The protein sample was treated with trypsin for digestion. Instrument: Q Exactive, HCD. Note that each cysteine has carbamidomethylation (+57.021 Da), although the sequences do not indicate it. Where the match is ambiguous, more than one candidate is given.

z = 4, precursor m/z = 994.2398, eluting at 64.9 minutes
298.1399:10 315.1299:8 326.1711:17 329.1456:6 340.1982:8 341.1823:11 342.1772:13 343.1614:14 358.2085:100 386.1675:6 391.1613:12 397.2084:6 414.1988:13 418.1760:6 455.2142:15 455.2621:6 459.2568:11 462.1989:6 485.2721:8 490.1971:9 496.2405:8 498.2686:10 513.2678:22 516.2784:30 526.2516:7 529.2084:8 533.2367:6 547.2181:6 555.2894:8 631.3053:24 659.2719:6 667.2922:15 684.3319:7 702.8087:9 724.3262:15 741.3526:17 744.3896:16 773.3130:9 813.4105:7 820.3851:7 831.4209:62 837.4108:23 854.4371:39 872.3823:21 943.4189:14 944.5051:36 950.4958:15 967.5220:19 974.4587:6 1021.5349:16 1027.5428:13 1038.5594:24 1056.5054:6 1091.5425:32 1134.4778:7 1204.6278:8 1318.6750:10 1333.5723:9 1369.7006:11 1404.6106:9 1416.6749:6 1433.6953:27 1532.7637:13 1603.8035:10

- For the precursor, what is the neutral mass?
  3972.930 Da, the result of (m/z minus 1.00728) times 4.

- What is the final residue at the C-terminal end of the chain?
  Lysine, written K.

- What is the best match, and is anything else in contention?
  AVENVNNIIAPEVEGM[Oxidation]NVFDQAAVDNLM[Oxidation]ISLDGTPNK, probability 99%

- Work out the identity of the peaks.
  y3 +PNK = 358.2085, y4 +T = 459.2568, y5 +G = 516.2784, y6 +D = 631.3053, y7 +L = 744.3896, y8 +S = 831.4209, y9 +I = 944.5051, y10 +M[Oxidation] = 1091.5425, y11 +L = 1204.6278, y12 +N = 1318.6750, y13 +D = 1433.6953, y14 +V = 1532.7637, y15 +A = 1603.8035, b4 = 414.1988, b5 +V = 513.2678, b7 +NN = 741.3526, b8 +I = 854.4371, b9 +I = 967.5220, b10 +A = 1038.5594, y3-H2O = 340.1982, y3-NH3 = 341.1823, y5-H2O = 498.2686, y8-H2O = 813.4105, y10-CH4SO = 1027.5428, y13-CH4SO = 1369.7006, y13-NH3 = 1416.6749, b5-NH3 = 496.2405, b7-NH3 = 724.3262, b8-NH3 = 837.4108, b9-NH3 = 950.4958, b10-NH3 = 1021.5349, a5 = 485.2721, int. APE = 298.1399, int. DQA = 315.1299, int. PEV = 326.1711, int. VDN = 329.1456, int. NNI = 342.1772, int. VEN = 343.1614, int. DQAA = 386.1675, int. FDQ = 391.1613, int. APEV = 397.2084, int. GM[Oxidation]NV = 418.1760, int. PEVE = 455.2142, int. NNII = 455.2621, int. FDQA = 462.1989, int. DNLM[Oxidation] = 490.1971, int. PEVEGM[Oxidation] = 659.2719

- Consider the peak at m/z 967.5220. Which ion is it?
  What appears at m/z 967.5220 is b9, namely the first 9 residues (AVENVNNII), charge 1+.

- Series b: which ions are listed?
  b4, b5, b7, b8, b9 and b10.